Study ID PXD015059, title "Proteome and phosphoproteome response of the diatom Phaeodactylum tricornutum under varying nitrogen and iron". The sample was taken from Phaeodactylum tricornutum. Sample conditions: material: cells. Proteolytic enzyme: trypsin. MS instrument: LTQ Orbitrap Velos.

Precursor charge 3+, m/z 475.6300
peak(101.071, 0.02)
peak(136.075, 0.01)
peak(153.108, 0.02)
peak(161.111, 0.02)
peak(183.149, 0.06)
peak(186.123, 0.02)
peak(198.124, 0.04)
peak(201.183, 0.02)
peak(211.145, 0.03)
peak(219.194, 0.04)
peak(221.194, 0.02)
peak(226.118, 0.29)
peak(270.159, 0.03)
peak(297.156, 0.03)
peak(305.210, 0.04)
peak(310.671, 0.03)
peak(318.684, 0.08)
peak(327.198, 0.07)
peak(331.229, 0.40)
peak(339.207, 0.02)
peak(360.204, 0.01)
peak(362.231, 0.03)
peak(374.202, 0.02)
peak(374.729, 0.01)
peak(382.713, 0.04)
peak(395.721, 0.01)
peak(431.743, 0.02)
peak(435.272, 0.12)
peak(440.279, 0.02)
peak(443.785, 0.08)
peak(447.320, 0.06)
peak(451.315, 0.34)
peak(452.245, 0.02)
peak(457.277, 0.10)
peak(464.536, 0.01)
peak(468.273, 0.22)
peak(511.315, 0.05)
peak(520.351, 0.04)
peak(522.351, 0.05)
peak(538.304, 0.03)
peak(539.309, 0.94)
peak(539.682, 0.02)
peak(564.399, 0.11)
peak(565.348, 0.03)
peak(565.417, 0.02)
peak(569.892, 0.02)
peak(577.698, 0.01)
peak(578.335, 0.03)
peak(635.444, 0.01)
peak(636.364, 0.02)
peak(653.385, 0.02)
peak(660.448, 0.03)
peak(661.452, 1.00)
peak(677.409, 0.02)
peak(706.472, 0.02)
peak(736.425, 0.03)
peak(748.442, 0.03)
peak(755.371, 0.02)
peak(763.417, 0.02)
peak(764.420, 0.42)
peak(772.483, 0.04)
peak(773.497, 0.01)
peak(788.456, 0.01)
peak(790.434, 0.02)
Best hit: (+304.21)-YAPQPLK(+304.21) [confident, 99%]
Modifications: an iTRAQ 8-plex tag on the N-terminus and an iTRAQ 8-plex tag on K7 | Formula: C53[13C]14H109N15[15N]2O16 | Bond coverage: 6 of 6 | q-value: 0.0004 | Source protein: Transmembrane protein (PTTT1_LOCUS33271, A0A8J9SB09) | Location: 230-236 | Taxon: Phaeodactylum tricornutum | Order not shown by the fragments: none
Annotation:
y(1) 451.315
y(2) 564.399
y(3) 661.452
y(3)^2 331.229
y(5)^2 443.785
b(1) 468.273
b(2) 539.309
b(3) 636.364
b(4) 764.420
y(4)-NH3 772.483
y(5)-NH3^2 435.272
a(1) 440.279
a(2) 511.315
a(4) 736.425
int. PL-CO 183.149
int. PQ-CO 198.124
int. PL 211.145
int. PQ 226.118
int. APQ 297.156
immonium Q 101.071
immonium Y 136.075
intact tag 305.210